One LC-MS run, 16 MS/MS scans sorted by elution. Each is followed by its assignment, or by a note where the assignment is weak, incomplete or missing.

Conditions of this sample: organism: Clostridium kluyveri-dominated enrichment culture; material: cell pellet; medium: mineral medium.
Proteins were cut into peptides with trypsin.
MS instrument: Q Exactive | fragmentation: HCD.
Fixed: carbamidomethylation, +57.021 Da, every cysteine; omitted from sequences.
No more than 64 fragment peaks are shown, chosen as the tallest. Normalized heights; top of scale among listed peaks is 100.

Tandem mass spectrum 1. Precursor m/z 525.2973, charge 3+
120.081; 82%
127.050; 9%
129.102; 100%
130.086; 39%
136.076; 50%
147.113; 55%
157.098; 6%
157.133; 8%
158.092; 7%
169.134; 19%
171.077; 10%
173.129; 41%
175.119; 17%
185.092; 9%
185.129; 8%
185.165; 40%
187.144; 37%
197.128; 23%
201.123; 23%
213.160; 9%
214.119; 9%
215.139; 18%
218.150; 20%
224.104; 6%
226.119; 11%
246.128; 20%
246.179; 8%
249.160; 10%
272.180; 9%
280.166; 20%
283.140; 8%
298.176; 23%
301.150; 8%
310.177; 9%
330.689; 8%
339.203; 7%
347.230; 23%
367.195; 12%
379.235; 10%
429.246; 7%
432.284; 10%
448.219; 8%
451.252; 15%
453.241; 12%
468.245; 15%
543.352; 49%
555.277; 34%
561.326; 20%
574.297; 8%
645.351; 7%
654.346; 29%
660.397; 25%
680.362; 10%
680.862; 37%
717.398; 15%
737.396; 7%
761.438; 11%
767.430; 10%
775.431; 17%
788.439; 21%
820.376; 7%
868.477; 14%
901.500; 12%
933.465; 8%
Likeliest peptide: KGDKYITLVSTGYK picked at isotope +1 0.90
Precursor neutral mass: 1572.870 Da (M+1 peak)
Order not fixed by the main ion series: K1-D3, Y5-I6
Explained peaks:
129.102 → y1-H2O
147.113 → y1
136.076 → Imm-Y
130.086 → y1-NH3
555.277 → y5
654.346 → y6
468.245 → y4
868.477 → y8
367.195 → y3
767.430 → y7
310.177 → y2
301.150 → b3
574.297 → b5-H2O
283.140 → b3-H2O
429.246 → b4

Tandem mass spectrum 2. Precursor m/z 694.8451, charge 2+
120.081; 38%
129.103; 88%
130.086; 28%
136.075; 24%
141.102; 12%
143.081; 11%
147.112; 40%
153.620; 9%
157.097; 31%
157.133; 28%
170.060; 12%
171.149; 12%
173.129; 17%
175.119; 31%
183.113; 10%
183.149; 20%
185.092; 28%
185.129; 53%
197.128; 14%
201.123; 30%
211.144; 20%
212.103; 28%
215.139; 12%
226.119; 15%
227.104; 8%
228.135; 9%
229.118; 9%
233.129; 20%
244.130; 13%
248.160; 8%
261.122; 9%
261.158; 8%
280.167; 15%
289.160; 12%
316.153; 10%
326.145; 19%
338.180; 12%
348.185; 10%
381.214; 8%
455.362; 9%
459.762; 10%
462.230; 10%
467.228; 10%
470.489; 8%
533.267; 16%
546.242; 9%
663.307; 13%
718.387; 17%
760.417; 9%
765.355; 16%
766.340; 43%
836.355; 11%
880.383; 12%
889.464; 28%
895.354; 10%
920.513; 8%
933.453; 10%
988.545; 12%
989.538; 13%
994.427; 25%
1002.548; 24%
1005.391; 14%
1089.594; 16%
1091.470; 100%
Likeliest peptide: IAIPNNPSN[+0.9840]EYR 0.85; else IAIPNN[+0.9840]PSNEYR 0.10
Precursor neutral mass: 1387.676 Da
Order not fixed by the main ion series: I1-A2, P7-N9
Explained peaks (best match):
1091.470 → y9
185.129 → b2
766.340 → y6
175.119 → y1
157.133 → a2
994.427 → y8
136.075 → Imm-Y
326.145 → int. PNN
880.383 → y7
338.180 → y2
467.228 → y3
546.242 → y9^2

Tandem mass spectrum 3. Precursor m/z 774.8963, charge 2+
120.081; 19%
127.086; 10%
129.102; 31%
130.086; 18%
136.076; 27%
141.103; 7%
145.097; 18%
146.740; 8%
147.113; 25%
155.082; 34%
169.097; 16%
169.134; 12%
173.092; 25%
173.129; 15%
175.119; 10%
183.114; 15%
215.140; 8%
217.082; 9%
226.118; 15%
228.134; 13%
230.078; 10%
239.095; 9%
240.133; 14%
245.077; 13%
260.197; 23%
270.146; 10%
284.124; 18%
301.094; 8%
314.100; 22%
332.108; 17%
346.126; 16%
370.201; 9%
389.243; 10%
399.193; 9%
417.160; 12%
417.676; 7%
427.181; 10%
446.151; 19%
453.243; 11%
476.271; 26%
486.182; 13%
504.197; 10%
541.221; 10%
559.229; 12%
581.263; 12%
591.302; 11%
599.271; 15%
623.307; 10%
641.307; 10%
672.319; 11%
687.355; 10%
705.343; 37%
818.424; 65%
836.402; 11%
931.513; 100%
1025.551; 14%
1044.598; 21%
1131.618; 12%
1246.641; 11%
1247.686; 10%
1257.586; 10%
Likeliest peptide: ATEDSIIINDSEIK picked at isotope +1 0.99
Precursor neutral mass: 1547.778 Da (M+1 peak)
Order not fixed by the main ion series: A1-T2
Explained peaks:
931.513 → y8
818.424 → y7
705.343 → y6
155.082 → b2-H2O
129.102 → y1-H2O
476.271 → y4
147.113 → y1
173.092 → b2
260.197 → y2
314.100 → int. EDS-H2O
1044.598 → y9
446.151 → int. NDSE
145.097 → a2
130.086 → y1-NH3
284.124 → b3-H2O
332.108 → int. EDS
346.126 → int. TED
599.271 → b6-H2O
486.182 → b5-H2O
228.134 → int. IN
245.077 → int. ED
1131.618 → y10
417.160 → b4
591.302 → y5
1246.641 → y11
389.243 → y3
230.078 → int. ND
504.197 → b5
217.082 → int. SE

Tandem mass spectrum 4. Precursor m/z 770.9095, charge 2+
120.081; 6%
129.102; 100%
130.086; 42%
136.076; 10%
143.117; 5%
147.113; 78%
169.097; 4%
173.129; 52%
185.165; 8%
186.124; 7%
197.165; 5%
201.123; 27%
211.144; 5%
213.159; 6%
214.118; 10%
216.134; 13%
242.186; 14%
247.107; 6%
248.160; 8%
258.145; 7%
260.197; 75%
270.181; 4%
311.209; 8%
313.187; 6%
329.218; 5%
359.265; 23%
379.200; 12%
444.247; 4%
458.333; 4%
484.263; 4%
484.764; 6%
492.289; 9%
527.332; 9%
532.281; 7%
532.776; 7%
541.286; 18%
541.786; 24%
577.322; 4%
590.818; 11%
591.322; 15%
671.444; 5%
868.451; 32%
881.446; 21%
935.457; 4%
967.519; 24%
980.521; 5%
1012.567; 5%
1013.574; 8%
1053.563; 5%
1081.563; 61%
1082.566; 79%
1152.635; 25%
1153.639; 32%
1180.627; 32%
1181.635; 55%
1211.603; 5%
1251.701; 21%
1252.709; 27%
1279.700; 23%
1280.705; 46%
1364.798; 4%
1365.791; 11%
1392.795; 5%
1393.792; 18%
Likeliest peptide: SKLDNYDVIIMTK picked at isotope +1 0.99
Precursor neutral mass: 1539.804 Da (M+1 peak)
Order not fixed by the main ion series: S1-K2, N5-V8
Explained peaks:
129.102 → y1-H2O
147.113 → y1
130.086 → y1-NH3
216.134 → b2
379.200 → y3
136.076 → Imm-Y
492.289 → y4
311.209 → b3-H2O
248.160 → y2
1211.603 → y10
329.218 → b3
935.457 → b8
444.247 → b4

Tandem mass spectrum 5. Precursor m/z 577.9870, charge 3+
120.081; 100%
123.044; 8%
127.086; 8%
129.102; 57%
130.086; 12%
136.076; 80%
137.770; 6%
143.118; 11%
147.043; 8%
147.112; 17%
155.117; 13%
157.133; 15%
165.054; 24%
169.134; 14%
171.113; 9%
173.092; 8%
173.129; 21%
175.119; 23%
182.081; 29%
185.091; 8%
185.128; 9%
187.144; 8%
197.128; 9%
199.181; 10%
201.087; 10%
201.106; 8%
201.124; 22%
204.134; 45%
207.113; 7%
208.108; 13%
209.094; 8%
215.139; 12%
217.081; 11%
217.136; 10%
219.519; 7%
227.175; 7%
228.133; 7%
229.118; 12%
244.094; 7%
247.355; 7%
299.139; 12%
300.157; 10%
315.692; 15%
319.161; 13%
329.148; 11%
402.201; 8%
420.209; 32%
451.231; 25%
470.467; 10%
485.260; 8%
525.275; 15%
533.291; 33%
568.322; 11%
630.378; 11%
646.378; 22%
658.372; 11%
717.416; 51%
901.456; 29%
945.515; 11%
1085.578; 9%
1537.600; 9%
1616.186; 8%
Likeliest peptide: RKEMLQDIAILTDGK picked at isotope +1 0.99
Precursor neutral mass: 1730.939 Da (M+1 peak)
Order not fixed by the main ion series: R1-L5
Explained peaks:
129.102 → y1-H2O
717.416 → y7
204.134 → y2
533.291 → y5
420.209 → y4
901.456 → b7
451.231 → b7^2
646.378 → y6
147.112 → y1
319.161 → y3
130.086 → y1-NH3
945.515 → y9
658.372 → b5
630.378 → a5
300.157 → int. DIA
1085.578 → b9
402.201 → y4-H2O

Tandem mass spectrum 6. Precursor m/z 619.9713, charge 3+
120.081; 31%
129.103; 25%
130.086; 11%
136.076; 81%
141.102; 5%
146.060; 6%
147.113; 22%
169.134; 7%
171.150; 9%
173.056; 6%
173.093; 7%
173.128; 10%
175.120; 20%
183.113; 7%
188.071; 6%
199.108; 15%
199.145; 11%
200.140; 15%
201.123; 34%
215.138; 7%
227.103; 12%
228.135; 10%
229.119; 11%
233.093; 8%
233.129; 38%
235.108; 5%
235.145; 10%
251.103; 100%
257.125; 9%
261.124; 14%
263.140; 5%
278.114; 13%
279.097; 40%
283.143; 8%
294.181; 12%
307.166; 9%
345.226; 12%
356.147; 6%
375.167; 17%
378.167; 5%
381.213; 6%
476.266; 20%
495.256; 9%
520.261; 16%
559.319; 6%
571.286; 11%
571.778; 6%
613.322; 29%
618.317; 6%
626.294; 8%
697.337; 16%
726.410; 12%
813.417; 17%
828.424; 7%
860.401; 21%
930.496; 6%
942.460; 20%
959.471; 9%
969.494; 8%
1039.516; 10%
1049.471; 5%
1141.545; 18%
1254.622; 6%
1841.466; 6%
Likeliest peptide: VEPYNLGDNEIHMAVR picked at isotope +1 0.99
Precursor neutral mass: 1856.892 Da (M+1 peak)
Order not fixed by the main ion series: V1-E2, P3-N5, G7-D8, N9-E10, A14-V15
Explained peaks:
136.076 → Imm-Y
201.123 → a2
613.322 → y5
476.266 → y4
175.120 → y1
1141.545 → y10
375.167 → int. PYN
345.226 → y3
726.410 → y6
229.119 → b2
307.166 → y5^2
969.494 → y8
1254.622 → y11

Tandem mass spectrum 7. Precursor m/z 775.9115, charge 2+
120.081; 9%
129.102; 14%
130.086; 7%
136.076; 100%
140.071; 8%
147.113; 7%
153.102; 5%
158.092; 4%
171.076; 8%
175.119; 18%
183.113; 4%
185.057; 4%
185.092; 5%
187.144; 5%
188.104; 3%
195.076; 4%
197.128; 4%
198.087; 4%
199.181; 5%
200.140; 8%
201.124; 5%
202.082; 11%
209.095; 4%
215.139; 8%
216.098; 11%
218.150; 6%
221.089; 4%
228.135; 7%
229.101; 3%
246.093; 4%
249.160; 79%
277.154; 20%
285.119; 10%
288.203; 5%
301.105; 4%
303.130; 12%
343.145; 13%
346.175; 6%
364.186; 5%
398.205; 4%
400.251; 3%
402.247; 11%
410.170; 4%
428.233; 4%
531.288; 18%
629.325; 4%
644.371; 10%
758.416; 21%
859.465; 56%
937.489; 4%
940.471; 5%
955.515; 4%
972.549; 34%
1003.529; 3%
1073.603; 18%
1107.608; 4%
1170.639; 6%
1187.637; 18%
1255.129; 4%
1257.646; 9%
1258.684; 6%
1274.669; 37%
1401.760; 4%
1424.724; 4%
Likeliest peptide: YLSNTLTNIE[+14.0157]NVR 0.65
Precursor neutral mass: 1549.808 Da
Explained peaks:
136.076 → Imm-Y
249.160 → a2
859.465 → y7
1274.669 → y11
972.549 → y8
758.416 → y6
277.154 → b2
1187.637 → y10
1073.603 → y9
175.119 → y1
531.288 → y4
303.130 → int. SNT
216.098 → int. NT
202.082 → int. SN
644.371 → y5
285.119 → int. SNT-H2O
1257.646 → y11-NH3
215.139 → int. TL
200.140 → int. NI-CO
228.135 → int. NI
346.175 → b3-H2O
201.124 → int. LS
364.186 → b3
187.144 → int. TL-CO
198.087 → int. NT-H2O
955.515 → y8-NH3
158.092 → y1-NH3
183.113 → int. LS-H2O
629.325 → y11-NH3^2
197.128 → int. TL-H2O
188.104 → int. NT-CO

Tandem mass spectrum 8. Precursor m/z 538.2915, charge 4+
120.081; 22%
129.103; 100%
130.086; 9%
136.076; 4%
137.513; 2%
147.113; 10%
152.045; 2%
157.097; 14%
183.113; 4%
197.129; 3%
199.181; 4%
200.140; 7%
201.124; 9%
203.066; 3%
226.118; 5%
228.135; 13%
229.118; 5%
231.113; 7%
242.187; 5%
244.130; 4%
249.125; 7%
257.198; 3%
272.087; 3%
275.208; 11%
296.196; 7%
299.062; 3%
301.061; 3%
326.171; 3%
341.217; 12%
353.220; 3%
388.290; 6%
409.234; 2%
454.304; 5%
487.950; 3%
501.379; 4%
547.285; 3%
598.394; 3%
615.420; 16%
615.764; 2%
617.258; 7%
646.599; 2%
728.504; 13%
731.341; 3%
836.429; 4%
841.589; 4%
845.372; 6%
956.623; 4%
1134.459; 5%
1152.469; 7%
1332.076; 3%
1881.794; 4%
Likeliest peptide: GVEFDKDLDSSDLINIIKK picked at isotope +1 0.99
Precursor neutral mass: 2149.137 Da (M+1 peak)
Order not fixed by the main ion series: G1-V2, E3-S11
Explained peaks:
129.103 → a2
120.081 → Imm-F
615.420 → y5
157.097 → b2
728.504 → y6
228.135 → int. IN
341.217 → int. LIN
275.208 → y2
147.113 → y1
201.124 → int. VE-CO
130.086 → y1-NH3
200.140 → int. IN-CO
388.290 → y3
229.118 → int. VE
242.187 → int. IK
454.304 → int. LINI
244.130 → int. DK
501.379 → y4
841.589 → y7
956.623 → y8
203.066 → int. DS
257.198 → y2-H2O
598.394 → y5-NH3

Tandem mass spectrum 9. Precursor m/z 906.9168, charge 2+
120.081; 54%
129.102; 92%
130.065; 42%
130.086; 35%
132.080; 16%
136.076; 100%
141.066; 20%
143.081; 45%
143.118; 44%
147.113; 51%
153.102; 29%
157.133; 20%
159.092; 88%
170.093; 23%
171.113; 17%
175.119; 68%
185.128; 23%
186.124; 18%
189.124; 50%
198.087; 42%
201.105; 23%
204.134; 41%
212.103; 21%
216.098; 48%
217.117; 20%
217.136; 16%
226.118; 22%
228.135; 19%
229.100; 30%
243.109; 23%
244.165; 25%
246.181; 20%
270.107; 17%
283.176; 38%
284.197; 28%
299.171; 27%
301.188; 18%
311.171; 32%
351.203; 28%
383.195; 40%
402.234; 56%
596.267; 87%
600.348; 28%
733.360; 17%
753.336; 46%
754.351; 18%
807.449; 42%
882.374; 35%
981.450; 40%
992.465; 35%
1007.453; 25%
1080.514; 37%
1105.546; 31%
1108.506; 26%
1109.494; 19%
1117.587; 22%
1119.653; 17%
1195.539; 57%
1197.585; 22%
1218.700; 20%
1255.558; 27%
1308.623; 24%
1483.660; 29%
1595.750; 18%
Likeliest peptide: GGTLPMFTSCCPAWVK picked at isotope +1 0.99
Precursor neutral mass: 1811.819 Da (M+1 peak)
Order not fixed by the main ion series: G1-T3, P5-M6, S9-C11, P12-W14
Explained peaks:
129.102 → y1-H2O
159.092 → Imm-W
120.081 → Imm-F
147.113 → y1
216.098 → b3
198.087 → b3-H2O
130.086 → y1-NH3
311.171 → b4-H2O
1483.660 → y12
600.348 → y5
1255.558 → y10
1108.506 → y9
1007.453 → y8
246.181 → y2

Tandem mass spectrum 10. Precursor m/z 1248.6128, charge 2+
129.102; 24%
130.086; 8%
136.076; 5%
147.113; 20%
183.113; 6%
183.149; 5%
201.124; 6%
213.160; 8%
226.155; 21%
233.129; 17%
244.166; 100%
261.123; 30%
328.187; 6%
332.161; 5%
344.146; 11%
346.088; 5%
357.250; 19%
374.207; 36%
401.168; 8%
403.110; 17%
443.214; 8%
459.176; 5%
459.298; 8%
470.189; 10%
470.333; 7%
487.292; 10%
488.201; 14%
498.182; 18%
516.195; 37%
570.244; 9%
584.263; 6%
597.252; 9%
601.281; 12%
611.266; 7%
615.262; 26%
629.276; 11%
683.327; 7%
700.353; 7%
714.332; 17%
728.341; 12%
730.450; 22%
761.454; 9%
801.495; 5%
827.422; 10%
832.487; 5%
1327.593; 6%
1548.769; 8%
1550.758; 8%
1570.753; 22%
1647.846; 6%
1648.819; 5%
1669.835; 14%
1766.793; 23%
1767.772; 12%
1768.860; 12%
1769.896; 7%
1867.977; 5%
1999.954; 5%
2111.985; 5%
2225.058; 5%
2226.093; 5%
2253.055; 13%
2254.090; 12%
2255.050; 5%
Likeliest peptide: IGDDDIVVVGGTENMSAAPYLLPK, carrying a sodium ion in place of a proton (+21.982 Da) at an undetermined site 0.90
Precursor neutral mass: 2495.211 Da
Explained peaks:
244.166 → y2
516.195 → b5
374.207 → int. PYL
261.123 → int. PY
129.102 → y1-H2O
1766.793 → b18
1570.753 → y15
730.450 → y6
226.155 → y2-H2O
147.113 → y1
357.250 → y3
498.182 → b5-H2O
403.110 → int. GDDD
233.129 → int. PY-CO
1669.835 → y16
488.201 → a5
2253.055 → b22
728.341 → b7
601.281 → a6
629.276 → b6
344.146 → int. DDI
487.292 → int. PYLL
827.422 → b8
130.086 → y1-NH3
401.168 → b4
443.214 → int. DDIV
213.160 → int. IV
700.353 → a7
611.266 → b6-H2O
470.333 → y4
328.187 → int. DIV
1867.977 → y18
136.076 → Imm-Y
346.088 → int. DDD
459.176 → int. DDDI
801.495 → y7
332.161 → int. APY

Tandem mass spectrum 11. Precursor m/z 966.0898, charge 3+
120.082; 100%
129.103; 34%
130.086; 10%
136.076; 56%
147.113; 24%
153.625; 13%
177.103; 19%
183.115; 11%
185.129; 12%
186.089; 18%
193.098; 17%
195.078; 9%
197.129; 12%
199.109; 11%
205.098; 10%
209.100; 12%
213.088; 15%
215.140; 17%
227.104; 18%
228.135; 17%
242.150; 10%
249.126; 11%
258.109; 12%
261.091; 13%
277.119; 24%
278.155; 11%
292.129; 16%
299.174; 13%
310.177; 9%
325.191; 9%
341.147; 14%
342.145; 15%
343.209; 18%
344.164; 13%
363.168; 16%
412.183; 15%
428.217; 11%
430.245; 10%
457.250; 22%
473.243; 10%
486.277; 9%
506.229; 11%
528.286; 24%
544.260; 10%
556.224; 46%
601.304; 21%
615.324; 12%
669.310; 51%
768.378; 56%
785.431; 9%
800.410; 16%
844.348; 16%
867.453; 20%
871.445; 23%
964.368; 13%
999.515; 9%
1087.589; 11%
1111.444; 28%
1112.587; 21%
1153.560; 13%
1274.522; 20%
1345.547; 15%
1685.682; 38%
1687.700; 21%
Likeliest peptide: AGFETLVEAGYAPENAYFECMHEMK picked at isotope +2 0.90
Precursor neutral mass: 2895.248 Da (M+2 peak)
Order not fixed by the main ion series: A1-T5, L6-A12, P13-N15, E19-M21, H22-E23
Explained peaks:
120.082 → Imm-F
136.076 → Imm-Y
556.224 → y8^2
1685.682 → y13
129.103 → y1-H2O
1111.444 → y8
147.113 → y1
601.304 → b6-H2O
1274.522 → y9
363.168 → int. AGYA
292.129 → int. AGY
1345.547 → y10
412.183 → int. APEN
341.147 → int. PEN
964.368 → y7
258.109 → int. EAG
506.229 → b5
278.155 → y2
130.086 → y1-NH3
544.260 → y4

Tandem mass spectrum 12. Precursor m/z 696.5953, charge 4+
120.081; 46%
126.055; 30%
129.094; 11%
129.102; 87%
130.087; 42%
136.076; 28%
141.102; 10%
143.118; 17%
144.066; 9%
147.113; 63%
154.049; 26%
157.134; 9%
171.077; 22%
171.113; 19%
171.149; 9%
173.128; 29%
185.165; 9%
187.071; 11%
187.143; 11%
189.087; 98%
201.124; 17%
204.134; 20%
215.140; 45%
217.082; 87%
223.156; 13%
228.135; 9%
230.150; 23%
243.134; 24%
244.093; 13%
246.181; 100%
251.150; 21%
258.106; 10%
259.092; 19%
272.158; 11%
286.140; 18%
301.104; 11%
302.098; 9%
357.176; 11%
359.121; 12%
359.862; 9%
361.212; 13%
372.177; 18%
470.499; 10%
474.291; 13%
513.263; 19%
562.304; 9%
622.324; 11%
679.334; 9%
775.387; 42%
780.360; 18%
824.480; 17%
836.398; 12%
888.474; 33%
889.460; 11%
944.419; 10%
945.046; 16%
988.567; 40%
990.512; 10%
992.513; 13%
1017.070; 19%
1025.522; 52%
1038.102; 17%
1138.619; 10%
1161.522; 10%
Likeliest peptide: SEITKEEDNNLEELIHIGDELDVK picked at isotope +1 0.75; else SEITKEEDN[+0.9840]NLEELIHIGDELDVK 0.05; else SEITKEEDNN[+0.9840]LEELIHIGDELDVK 0.05
Precursor neutral mass: 2782.352 Da (M+1 peak)
Explained peaks (best match):
246.181 → y2
189.087 → a2
217.082 → b2
129.102 → y1-H2O
147.113 → y1
1025.522 → y9
775.387 → y7
130.087 → y1-NH3
888.474 → y8
513.263 → y9^2
286.140 → int. IGD
372.177 → int. LEE
361.212 → y3
474.291 → y4
359.121 → int. EDN
357.176 → int. NLE
1138.619 → y10
302.098 → int. GDE

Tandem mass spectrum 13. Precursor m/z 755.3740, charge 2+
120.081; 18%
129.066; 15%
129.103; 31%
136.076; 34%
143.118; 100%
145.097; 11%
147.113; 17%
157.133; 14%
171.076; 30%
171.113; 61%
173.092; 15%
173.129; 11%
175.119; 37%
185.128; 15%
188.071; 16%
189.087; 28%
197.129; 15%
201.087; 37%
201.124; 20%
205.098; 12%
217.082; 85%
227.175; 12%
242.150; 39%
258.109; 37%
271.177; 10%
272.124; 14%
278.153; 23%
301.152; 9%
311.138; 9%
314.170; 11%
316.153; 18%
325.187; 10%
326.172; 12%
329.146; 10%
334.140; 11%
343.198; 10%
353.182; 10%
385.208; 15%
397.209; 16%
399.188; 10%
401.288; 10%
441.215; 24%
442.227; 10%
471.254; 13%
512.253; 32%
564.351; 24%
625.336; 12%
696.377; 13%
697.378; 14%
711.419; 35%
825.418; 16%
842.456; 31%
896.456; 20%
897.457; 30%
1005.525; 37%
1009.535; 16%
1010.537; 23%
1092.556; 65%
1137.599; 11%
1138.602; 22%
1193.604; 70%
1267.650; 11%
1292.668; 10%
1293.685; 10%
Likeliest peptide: TDVTSYMFYIIR picked at isotope +1 0.99
Precursor neutral mass: 1508.733 Da (M+1 peak)
Order not fixed by the main ion series: T1-D2
Explained peaks:
217.082 → b2
1193.604 → y9
1092.556 → y8
175.119 → y1
1005.525 → y7
711.419 → y5
136.076 → Imm-Y
842.456 → y6
189.087 → a2
564.351 → y4
316.153 → b3
120.081 → Imm-F
401.288 → y3
271.177 → y2-NH3
1292.668 → y10
399.188 → b4-H2O

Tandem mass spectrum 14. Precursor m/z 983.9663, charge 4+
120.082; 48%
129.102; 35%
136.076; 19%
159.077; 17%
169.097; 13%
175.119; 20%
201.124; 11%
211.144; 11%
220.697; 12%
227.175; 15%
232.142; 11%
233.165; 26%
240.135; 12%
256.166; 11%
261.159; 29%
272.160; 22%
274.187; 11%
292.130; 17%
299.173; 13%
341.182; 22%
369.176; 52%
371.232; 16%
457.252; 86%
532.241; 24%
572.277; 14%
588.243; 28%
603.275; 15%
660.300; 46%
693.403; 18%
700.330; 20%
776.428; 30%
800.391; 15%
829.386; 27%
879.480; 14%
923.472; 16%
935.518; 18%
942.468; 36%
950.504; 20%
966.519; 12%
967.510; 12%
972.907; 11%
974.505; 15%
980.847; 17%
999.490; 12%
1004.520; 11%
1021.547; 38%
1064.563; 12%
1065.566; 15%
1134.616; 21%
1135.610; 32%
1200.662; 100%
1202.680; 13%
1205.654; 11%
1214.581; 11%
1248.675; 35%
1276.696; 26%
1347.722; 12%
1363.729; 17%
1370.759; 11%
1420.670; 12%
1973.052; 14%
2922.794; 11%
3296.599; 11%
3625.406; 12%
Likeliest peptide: LFTSESVTEGHPDKM[+15.9949]CDQISDAILDAILEQDPQGR picked at isotope +1 0.60
Precursor neutral mass: 3931.836 Da (M+1 peak)
Explained peaks:
457.252 → y4
120.082 → Imm-F
942.468 → y8
261.159 → b2
829.386 → y7
233.165 → a2
341.182 → int. PDK
700.330 → y6
175.119 → y1
572.277 → y5
232.142 → y2

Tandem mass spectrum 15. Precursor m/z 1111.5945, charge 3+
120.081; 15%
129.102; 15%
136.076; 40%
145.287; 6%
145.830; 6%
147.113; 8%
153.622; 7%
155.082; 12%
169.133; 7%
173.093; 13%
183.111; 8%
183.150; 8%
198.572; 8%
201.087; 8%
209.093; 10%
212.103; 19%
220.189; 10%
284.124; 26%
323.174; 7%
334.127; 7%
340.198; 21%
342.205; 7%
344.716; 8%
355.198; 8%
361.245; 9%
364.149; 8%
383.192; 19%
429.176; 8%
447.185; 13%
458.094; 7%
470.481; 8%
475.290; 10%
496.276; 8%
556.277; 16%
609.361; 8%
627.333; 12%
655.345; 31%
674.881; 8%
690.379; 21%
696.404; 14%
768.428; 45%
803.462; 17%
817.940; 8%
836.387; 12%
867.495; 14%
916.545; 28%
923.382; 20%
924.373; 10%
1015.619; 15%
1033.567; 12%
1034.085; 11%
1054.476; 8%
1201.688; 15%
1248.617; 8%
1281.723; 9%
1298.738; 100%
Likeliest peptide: EAYTFDDVLLVPNKSEVLPGEVLLNTNLTK picked at isotope +1 0.90
Precursor neutral mass: 3331.762 Da (M+1 peak)
Order not fixed by the main ion series: E1-A2, T4-L9, L10-V11, P12-L18, G20-E21, N25-T26, L28-T29
Explained peaks:
1298.738 → y12
136.076 → Imm-Y
655.345 → int. PNKSEV
916.545 → y8
284.124 → int. PGE
340.198 → int. PNK
690.379 → y6
923.382 → b8-H2O
383.192 → int. PGEV
212.103 → int. PN
803.462 → y7
556.277 → int. PNKSE
129.102 → y1-H2O
1201.688 → y11
1015.619 → y9
120.081 → Imm-F
447.185 → b4-H2O
173.093 → a2
1033.567 → y19^2
155.082 → int. PG
475.290 → y4
1281.723 → y12-NH3
361.245 → y3
147.113 → y1
496.276 → int. PGEVL
1054.476 → b9
1248.617 → b11-H2O
609.361 → int. PGEVLL
201.087 → b2
364.149 → b3
342.205 → int. EVL

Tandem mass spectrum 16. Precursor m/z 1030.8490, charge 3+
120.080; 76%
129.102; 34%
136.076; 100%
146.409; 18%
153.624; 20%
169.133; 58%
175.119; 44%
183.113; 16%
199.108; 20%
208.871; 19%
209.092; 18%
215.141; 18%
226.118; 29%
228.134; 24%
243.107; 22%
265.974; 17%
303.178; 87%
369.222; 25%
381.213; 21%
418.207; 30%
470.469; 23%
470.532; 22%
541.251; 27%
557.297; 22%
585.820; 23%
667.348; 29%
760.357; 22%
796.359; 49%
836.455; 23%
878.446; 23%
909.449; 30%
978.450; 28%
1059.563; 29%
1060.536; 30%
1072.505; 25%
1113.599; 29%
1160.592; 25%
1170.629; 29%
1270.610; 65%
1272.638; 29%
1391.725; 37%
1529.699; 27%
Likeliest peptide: no reliable match
Precursor neutral mass: 3089.525 Da